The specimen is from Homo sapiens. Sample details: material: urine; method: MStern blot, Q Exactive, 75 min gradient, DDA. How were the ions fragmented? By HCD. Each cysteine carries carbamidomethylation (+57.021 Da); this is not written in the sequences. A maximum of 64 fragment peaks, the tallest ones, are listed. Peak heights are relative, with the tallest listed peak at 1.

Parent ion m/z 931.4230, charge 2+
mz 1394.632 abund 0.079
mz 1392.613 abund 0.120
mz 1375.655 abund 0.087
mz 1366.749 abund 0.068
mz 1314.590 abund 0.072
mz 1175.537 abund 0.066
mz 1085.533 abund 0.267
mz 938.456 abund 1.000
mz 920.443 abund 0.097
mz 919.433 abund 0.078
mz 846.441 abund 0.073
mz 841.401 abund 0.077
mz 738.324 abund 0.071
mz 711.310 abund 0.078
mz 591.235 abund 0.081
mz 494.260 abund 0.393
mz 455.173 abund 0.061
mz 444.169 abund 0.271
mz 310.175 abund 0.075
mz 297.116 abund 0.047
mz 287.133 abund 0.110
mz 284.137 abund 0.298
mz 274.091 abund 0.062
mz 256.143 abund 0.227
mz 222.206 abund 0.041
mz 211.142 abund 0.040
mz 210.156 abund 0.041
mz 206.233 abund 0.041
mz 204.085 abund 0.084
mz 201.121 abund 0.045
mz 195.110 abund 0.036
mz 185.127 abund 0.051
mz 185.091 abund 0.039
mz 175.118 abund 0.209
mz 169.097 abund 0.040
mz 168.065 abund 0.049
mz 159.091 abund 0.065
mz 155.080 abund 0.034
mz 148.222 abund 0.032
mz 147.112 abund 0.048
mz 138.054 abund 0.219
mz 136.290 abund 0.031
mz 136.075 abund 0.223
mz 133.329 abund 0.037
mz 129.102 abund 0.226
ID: GQPWCFFPPSYPSYK picked at isotope +1
Match confidence: good
PTMs: only the fixed ones
Formula: C91H117N19O22S
Protein: Lysosomal alpha-glucosidase (GAA, P10253)
Residues: 123-137
Organism: Homo sapiens
Precursor neutral mass: 1860.831 Da (M+1 peak)
Fragment assignments: 129.102 is y1-H2O | 136.075 is imm Y | 147.112 is y1 | 159.091 is imm W | 185.091 is int. PS | 195.110 is int. PP | 256.143 is int. PW-CO | 284.137 is int. PW | 310.175 is y2 | 444.169 is int. PWC | 455.173 is int. CFF | 494.260 is y4 | 591.235 is int. PWCF | 841.401 is y7 | 920.443 is y8-H2O | 938.456 is y8 | 1085.533 is y9 | 1392.613 is y11